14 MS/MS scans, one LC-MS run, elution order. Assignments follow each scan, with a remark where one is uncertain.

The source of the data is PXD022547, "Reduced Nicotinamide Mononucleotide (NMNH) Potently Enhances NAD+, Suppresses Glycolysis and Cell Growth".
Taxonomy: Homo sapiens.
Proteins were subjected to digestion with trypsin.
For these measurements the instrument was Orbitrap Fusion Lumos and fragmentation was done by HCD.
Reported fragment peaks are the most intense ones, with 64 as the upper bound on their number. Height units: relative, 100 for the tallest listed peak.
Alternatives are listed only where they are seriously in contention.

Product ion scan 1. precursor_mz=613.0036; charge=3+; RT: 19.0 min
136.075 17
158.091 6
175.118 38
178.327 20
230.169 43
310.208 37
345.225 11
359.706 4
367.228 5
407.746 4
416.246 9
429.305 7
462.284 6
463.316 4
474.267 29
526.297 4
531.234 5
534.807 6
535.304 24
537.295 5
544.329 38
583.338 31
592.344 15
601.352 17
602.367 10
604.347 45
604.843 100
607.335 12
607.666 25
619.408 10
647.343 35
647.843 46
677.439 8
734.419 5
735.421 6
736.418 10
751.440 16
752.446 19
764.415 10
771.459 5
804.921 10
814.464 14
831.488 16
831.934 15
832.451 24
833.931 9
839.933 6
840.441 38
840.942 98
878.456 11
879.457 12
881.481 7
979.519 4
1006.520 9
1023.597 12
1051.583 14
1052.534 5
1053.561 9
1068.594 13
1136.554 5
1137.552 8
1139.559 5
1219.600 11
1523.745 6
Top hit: K[TMT6plex]ADGYNQPDSK[TMT6plex]R (0.80); else [TMT6plex]-KADGYNQPDSK[TMT6plex]R (0.10)
These differ only in where the modification sits.
Peak annotations (best match):
647.84  y9++ iso1
230.17  whole tag
544.33  b3
175.12  y1
310.21  y3++
647.34  y9++
583.34  b4-H2O
136.08  Imm-Y
601.35  b4
831.49  y5
831.93  b11++
814.46  y5-NH3
879.46  b6 iso1
607.34  precursor-NH3+++
878.46  b6
736.42  a5
764.42  b5
619.41  y3
1006.52  b7
416.25  y5++
429.31  b2
158.09  y1-NH3
537.30  y7++

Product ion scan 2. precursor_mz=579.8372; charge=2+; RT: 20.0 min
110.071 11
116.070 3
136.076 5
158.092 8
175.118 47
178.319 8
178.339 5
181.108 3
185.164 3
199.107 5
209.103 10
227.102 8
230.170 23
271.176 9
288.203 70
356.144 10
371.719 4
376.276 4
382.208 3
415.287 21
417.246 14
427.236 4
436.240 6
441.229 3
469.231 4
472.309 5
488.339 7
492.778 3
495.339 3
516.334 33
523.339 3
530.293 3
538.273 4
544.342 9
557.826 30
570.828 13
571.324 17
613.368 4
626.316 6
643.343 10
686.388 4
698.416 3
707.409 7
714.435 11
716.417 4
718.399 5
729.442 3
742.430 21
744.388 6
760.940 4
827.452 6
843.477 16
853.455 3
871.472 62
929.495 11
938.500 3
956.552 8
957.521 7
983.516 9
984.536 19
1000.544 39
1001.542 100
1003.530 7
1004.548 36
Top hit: GK[TMT6plex]TPEEIR (0.90)
Modifications: a TMT 6/10/11-plex tag on K2; From protein: S-phase kinase-associated protein 1 (SKP1, P63208); Protein positions: 129-136
Peak annotations:
288.20  y2
871.47  b6
175.12  y1
516.33  b3
230.17  whole tag
742.43  b5
415.29  b2
571.32  precursor-NH3++
843.48  a6
417.25  y3
570.83  precursor-H2O++
714.44  a5
643.34  y5
356.14  int PEE
271.18  y2-NH3
227.10  int PE
158.09  y1-NH3
488.34  a3
626.32  y5-NH3
744.39  y6
436.24  b6++
199.11  int TP
469.23  int PEEI
371.72  b5++
427.24  b6-H2O++
492.78  b7++
853.46  b6-H2O

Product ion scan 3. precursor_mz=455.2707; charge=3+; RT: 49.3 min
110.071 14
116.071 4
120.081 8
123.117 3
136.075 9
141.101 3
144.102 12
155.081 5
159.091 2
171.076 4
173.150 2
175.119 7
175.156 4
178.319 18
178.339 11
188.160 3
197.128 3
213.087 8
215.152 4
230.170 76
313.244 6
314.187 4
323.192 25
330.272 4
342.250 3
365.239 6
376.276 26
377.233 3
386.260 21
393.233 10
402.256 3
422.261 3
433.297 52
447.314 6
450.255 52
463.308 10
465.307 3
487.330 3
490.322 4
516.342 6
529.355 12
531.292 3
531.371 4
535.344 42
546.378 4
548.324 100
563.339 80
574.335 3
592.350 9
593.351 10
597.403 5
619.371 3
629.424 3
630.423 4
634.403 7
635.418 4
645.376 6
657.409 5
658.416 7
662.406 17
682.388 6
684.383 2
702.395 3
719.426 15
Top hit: [TMT6plex]-YGLVGPN[Deamidated]GK[TMT6plex] (0.99)
Modifications: a TMT 6/10/11-plex tag on the N-terminus, deamidation on N7 and a TMT 6/10/11-plex tag on K9; From protein: ATP-binding cassette sub-family F member 1 (ABCF1, Q8NE71); Protein positions: 332-340
Peak annotations:
548.32  y3
563.34  b3
230.17  whole tag
433.30  y2
450.26  b2
535.34  a3
376.28  y1
323.19  y4++
662.41  b4
719.43  b5
393.23  b1
136.08  Imm-Y
213.09  int PN[Deamidated]
365.24  a1
645.38  y4
155.08  int GP
531.29  y3-NH3
702.40  y5
422.26  a2

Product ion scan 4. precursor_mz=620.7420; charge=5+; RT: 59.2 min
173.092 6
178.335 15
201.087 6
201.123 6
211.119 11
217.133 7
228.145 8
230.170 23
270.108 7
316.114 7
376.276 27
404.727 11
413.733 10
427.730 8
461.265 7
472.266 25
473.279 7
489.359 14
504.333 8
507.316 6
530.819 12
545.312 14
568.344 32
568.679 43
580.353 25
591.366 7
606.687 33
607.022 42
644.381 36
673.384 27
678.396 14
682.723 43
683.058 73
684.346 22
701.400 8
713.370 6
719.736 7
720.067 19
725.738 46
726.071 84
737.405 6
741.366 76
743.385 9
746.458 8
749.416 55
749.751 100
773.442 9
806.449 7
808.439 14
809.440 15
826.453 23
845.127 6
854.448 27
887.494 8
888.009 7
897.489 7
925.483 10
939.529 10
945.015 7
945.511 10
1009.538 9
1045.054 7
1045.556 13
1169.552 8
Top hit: ARPFPDGLAEDIDK[TMT6plex]GEVSARQELK[TMT6plex] (0.99)
Modifications: a TMT 6/10/11-plex tag on K14 and a TMT 6/10/11-plex tag on K24; From protein: Elongation factor 2 (EEF2, P13639); Protein positions: 606-629
Peak annotations:
749.75  y16+++ iso1
726.07  y15+++ iso1
741.37  b7
683.06  y14+++ iso1
749.42  y16+++
725.74  y15+++
568.68  y11+++ iso1
682.72  y14+++
607.02  y12+++ iso1
644.38  y13+++
606.69  y12+++
568.34  y11+++
673.38  y10++
854.45  b8
376.28  y1
580.35  y8++
472.27  b4
230.17  whole tag
826.45  a8
684.35  b6
489.36  y2
530.82  y7++
211.12  b2-NH3
925.48  b9
228.15  b2
427.73  b8++
701.40  int DIDK[TMT6plex]
1169.55  b11
746.46  y4
897.49  a9
270.11  int PDG
316.11  int AED
201.09  int AE
713.37  a7
173.09  int AE-CO

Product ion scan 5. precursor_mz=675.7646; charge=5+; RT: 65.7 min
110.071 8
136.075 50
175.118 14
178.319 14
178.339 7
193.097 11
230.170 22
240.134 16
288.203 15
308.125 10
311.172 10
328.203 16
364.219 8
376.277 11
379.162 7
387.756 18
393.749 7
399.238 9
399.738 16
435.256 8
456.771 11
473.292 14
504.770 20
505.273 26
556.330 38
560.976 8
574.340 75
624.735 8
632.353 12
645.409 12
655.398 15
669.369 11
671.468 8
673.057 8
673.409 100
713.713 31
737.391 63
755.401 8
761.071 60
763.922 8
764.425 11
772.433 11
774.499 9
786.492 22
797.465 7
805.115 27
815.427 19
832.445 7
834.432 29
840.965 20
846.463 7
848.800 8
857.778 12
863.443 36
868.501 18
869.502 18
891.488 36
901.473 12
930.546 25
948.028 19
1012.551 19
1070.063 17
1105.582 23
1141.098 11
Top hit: [TMT6plex]-GSVTVLSGYAADEITHC[Carbamidomethyl]IRPQDIK[TMT6plex]ER picked at isotope +1 (0.99)
Modifications: a TMT 6/10/11-plex tag on the N-terminus, carbamidomethylation on C17 and a TMT 6/10/11-plex tag on K24; From protein: RNA demethylase ALKBH5 (ALKBH5, Q6P6C2); Protein positions: 251-276
Peak annotations:
673.41  b5
574.34  b4
737.39  y16+++
761.07  y17+++
136.08  Imm-Y
556.33  b4-H2O
863.44  y20+++
891.49  y12++
713.71  y15+++
834.43  y19+++
930.55  b8
1105.58  y16++
786.49  b6
230.17  whole tag
840.97  y11++
948.03  y13++
1012.55  y14++
815.43  y18+++
387.76  y4++
1070.06  y15++
655.40  b5-H2O
473.29  b3
175.12  y1
632.35  y13+++
764.43  y10-NH3++ iso1
772.43  y10++
1141.10  y17++
308.13  int SGY
774.50  y4
110.07  Imm-H
763.92  y10-NH3++
560.98  y11+++
832.45  y11-NH3++
379.16  int SGYA

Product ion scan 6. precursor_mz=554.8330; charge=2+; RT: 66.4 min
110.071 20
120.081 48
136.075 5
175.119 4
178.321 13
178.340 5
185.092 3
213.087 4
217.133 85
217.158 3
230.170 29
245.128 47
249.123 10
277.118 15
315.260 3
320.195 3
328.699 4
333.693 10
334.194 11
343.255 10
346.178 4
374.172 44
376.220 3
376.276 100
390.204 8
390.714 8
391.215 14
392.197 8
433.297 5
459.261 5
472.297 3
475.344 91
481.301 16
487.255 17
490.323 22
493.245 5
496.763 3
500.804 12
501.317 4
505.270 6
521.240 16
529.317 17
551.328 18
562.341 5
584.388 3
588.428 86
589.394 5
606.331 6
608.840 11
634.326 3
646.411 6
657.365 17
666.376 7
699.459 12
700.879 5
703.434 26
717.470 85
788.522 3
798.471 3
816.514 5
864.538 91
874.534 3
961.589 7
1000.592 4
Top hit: FPFELVK[TMT6plex] (0.95)
Modifications: a TMT 6/10/11-plex tag on K7
Peak annotations:
376.28  y1
475.34  y2
864.54  y5
588.43  y3
717.47  y4
217.13  a2
120.08  Imm-F
245.13  b2
374.17  int PFE
230.17  whole tag
487.26  int PFEL
481.30  y6++
521.24  b4
277.12  int FE
699.46  y4-H2O
249.12  int FE-CO
390.20  int FEL
392.20  b3
961.59  y6
606.33  a5
493.25  a4
634.33  b5
472.30  y6-H2O++

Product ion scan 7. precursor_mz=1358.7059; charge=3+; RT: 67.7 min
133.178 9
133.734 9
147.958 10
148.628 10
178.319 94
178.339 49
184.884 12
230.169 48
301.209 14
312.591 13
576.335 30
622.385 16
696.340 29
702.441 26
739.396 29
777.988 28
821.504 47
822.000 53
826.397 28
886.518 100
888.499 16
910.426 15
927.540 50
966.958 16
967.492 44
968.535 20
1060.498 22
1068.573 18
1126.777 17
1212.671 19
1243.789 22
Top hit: [TMT6plex]-AFQYVETHGEVC[Carbamidomethyl]PANWTPDSPTIK[TMT6plex]PSPAASK[TMT6plex] picked at isotope +1 (0.90)
Modifications: a TMT 6/10/11-plex tag on the N-terminus, carbamidomethylation on C12, a TMT 6/10/11-plex tag on K24 and a TMT 6/10/11-plex tag on K31; From protein: Thioredoxin-dependent peroxide reductase, mitochondrial (PRDX3, P30048); Protein positions: 218-248
Peak annotations:
886.52  y7
822.00  y12++ iso1
927.54  y14++
230.17  whole tag
821.50  y12++
967.49  b6
576.34  b3
739.40  b4
696.34  b10++
777.99  y11++
702.44  y5
1243.79  y8
1068.57  b7
622.39  y8++
966.96  b15++
301.21  b1

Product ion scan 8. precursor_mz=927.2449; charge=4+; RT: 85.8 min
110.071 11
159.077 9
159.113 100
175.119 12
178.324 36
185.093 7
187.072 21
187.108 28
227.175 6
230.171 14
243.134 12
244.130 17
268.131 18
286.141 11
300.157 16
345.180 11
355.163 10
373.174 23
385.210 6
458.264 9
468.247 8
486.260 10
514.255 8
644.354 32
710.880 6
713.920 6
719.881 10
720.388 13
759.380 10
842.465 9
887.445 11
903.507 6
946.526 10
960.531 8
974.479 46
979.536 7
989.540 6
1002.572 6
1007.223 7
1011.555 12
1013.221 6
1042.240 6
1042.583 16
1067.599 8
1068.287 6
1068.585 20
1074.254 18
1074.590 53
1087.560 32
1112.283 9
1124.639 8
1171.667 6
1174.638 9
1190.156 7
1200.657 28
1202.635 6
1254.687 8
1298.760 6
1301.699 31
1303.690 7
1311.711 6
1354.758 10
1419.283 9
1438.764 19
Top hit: SVGELPSTVESLQK[TMT6plex]VQEQVHTLLSQDQAQAAR (0.90)
Modifications: a TMT 6/10/11-plex tag on K14; From protein: Cytoskeleton-associated protein 4 (CKAP4, Q07065); Protein positions: 492-523
Peak annotations:
159.11  a2
1074.59  y27+++ iso1
974.48  y9
1087.56  y10
644.35  y6
1301.70  y12
1200.66  y11
187.11  b2
373.17  b4
187.07  int GE
1438.76  y13
1074.25  y27+++
268.13  int VGE-H2O
244.13  b3
300.16  int GEL
230.17  whole tag
720.39  y13++ iso1
243.13  int EL
175.12  y1
286.14  int VGE
110.07  Imm-H
345.18  a4
887.45  y8
486.26  b5
759.38  y7
719.88  y13++
355.16  b4-H2O
458.26  a5
159.08  int GE-CO
514.26  int PSTVE
468.25  b5-H2O
185.09  int PS
1190.16  y19++
710.88  y13-H2O++
385.21  int PSTV

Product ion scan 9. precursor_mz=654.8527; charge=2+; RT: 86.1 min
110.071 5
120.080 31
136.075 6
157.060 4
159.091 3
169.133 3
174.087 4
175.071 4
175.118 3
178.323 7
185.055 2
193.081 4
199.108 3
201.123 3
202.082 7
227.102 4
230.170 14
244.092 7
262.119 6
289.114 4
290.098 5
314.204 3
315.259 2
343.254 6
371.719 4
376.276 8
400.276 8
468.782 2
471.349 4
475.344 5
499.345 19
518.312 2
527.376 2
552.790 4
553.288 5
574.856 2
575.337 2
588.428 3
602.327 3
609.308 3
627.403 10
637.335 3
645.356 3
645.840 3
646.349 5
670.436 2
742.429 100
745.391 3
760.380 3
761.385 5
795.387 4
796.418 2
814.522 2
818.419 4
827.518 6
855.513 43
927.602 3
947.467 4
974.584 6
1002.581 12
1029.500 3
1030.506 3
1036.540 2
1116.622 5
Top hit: [TMT6plex]-LGVQDLFNSS (0.99)
Modifications: a TMT 6/10/11-plex tag on the N-terminus; From protein: Leukocyte elastase inhibitor (SERPINB1, P30740); Protein positions: 291-300
Peak annotations:
742.43  b5
855.51  b6
120.08  Imm-F
499.35  b3
230.17  whole tag
1002.58  b7
627.40  b4
400.28  b2
202.08  int NS
244.09  int QD
827.52  a6
262.12  int FN
974.58  a7
343.25  b1
290.10  y3-NH3
1116.62  b8
175.07  y2-H2O
193.08  y2
471.35  a3
289.11  y3-H2O
174.09  int NS-CO
315.26  a1

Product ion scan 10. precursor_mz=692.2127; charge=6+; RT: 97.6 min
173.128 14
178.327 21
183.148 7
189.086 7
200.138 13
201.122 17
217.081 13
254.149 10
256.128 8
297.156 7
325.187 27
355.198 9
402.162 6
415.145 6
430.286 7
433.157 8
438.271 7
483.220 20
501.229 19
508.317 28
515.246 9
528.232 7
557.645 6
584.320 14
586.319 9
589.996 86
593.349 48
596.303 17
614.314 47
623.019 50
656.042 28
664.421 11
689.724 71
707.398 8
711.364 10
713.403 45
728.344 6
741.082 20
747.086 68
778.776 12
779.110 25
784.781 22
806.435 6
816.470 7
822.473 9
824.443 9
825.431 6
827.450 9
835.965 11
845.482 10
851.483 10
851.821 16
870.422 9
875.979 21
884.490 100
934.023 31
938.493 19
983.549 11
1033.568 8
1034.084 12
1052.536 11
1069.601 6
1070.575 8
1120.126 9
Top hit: VGSAADIPINISETDLSLLTATVVPPSGREEPC[Carbamidomethyl]LLK[TMT6plex]R (0.90)
Modifications: carbamidomethylation on C33 and a TMT 6/10/11-plex tag on K36; From protein: Filamin-A (FLNA, P21333); Protein positions: 1965-2001
Peak annotations:
884.49  y13++
590.00  y13+++
689.72  y16+++
747.09  y18+++
623.02  y14+++
614.31  b7
713.40  y17+++
934.02  y14++
508.32  y6++
656.04  y15+++
325.19  int PIN
784.78  y19+++
875.98  y13-NH3++
483.22  b6-H2O
938.49  b10
501.23  b6
596.30  b7-H2O
201.12  int IS
851.82  y21+++ iso1
173.13  int IS-CO
217.08  int SE
1034.08  y16++
835.97  y12++
983.55  y15++
711.36  b8
851.48  y21+++
1120.13  y18++
827.45  y12-NH3++
586.32  a7
824.44  b9
822.47  y20+++
433.16  int SETD
1033.57  b11-H2O
297.16  b4-H2O
189.09  int SE-CO
438.27  int IPIN
1069.60  y17++
806.44  b9-H2O
557.65  y12+++

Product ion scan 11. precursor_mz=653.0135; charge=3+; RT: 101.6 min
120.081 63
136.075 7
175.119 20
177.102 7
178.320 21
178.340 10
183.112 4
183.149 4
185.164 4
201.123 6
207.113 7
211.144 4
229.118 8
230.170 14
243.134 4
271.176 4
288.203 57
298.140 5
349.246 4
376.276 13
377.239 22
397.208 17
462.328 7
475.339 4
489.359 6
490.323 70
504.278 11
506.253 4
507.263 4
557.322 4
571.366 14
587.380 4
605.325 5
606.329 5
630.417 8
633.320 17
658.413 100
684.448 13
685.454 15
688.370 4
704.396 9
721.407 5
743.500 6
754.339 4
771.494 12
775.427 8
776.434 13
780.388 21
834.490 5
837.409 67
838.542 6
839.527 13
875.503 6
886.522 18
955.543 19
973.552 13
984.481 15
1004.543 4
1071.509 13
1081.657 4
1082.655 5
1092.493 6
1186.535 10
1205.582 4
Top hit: [TMT6plex]-FIPAIDSFGFETDLR (0.99)
Modifications: a TMT 6/10/11-plex tag on the N-terminus; From protein: 116 kDa U5 small nuclear ribonucleoprotein component (EFTUD2, Q15029); Protein positions: 874-888
Peak annotations:
658.41  b4
490.32  b2
837.41  y7
120.08  Imm-F
288.20  y2
377.24  b1
780.39  y6
175.12  y1
955.54  b7-H2O
886.52  b6
633.32  y5
397.21  int PAID
984.48  y8
230.17  whole tag
1071.51  y9
973.55  b7
771.49  b5
504.28  y4
1186.54  y10
229.12  int ID
630.42  a4
462.33  a2
201.12  int ID-CO
743.50  a5
271.18  y2-NH3
183.15  int IP-CO
349.25  a1
587.38  b3
211.14  int IP

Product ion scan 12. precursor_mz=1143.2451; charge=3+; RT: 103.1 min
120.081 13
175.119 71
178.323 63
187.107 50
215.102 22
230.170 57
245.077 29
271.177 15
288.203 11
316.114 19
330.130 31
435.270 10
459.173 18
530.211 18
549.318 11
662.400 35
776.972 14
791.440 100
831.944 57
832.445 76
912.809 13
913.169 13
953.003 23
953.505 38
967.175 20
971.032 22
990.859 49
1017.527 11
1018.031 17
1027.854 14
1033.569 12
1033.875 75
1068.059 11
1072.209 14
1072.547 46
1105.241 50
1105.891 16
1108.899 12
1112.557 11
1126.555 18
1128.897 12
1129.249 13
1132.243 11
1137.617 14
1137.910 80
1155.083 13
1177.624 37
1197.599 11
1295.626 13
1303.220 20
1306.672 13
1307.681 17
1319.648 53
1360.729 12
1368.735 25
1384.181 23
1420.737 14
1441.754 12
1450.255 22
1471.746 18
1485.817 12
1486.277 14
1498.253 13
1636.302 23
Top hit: DVDEAYMNK[TMT6plex]VELESRLEGLTDEINFLR (0.99)
Modifications: a TMT 6/10/11-plex tag on K9; From protein: Keratin, type II cytoskeletal 8 (KRT8, P05787); Protein positions: 199-225
Peak annotations:
791.44  y6
832.45  y14++ iso1
175.12  y1
831.94  y14++
230.17  whole tag
187.11  a2
953.51  y16++ iso1
1177.62  y10
662.40  y5
330.13  b3
953.00  y16++
215.10  b2
316.11  int DEA
530.21  b5
459.17  b4
1018.03  y17++ iso1
1307.68  y11 iso1
271.18  y2-NH3
1295.63  b9
1306.67  y11
120.08  Imm-F
549.32  y4
1017.53  y17++
288.20  y2
435.27  y3

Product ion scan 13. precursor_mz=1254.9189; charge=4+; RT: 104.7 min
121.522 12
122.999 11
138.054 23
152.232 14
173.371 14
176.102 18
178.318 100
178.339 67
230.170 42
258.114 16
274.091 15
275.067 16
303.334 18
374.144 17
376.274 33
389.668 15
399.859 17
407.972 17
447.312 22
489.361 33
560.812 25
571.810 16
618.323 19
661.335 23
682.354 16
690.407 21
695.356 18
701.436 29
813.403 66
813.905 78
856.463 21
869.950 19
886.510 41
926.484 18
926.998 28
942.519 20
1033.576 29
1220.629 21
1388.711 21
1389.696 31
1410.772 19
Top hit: [TMT6plex]-ILDDLSPHDQFDLISFSSEATTWK[TMT6plex]PLLVPASTENVNEAK[TMT6plex] picked at isotope +1 (0.90)
Modifications: a TMT 6/10/11-plex tag on the N-terminus, a TMT 6/10/11-plex tag on K24 and a TMT 6/10/11-plex tag on K39; From protein: Inter-alpha-trypsin inhibitor heavy chain H4 (ITIH4, Q3T052); Protein positions: 301-339
Peak annotations:
813.91  b12++ iso1
813.40  b12++
230.17  whole tag
886.51  b6
376.27  y1
560.81  b8++
447.31  y2
1388.71  y11
1220.63  y9
869.95  b13++
618.32  b9++
926.48  b14++
682.35  b10++

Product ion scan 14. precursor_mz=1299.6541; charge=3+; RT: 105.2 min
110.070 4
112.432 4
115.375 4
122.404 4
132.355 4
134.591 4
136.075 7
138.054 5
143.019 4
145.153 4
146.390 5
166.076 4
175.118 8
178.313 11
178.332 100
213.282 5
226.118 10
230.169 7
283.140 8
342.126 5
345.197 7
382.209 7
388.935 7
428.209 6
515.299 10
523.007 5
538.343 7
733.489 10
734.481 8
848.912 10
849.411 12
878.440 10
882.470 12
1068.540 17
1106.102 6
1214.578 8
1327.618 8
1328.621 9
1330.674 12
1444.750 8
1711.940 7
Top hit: [TMT6plex]-DGIFSESTFNSPQGVAIMNNIIYVADTENHLIR picked at isotope +2 (0.50); else [TMT6plex]-DGIFSESTFN[Deamidated]SPQGVAIMNNIIYVADTENHLIR picked at isotope +1 (0.15); else [TMT6plex]-DGIFSESTFNSPQGVAIMNN[Deamidated]IIYVADTENHLIR picked at isotope +1 (0.10); else [TMT6plex]-DGIFSESTFNSPQGVAIMN[Deamidated]NIIYVADTENHLIR picked at isotope +1 (0.10)
The 1 Da shift has two readings: isotope or deamidation.
From protein: NHL repeat-containing protein 2 (NHLRC2, Q8NBF2); Protein positions: 270-302
Peak annotations (best match):
1068.54  y9
882.47  y7
1330.67  y11
515.30  b3
878.44  b6
1328.62  b10 iso1
283.14  int PQG
175.12  y1
1327.62  b10
345.20  b1
538.34  y4
136.08  Imm-Y
230.17  whole tag
382.21  y6-H2O++
110.07  Imm-H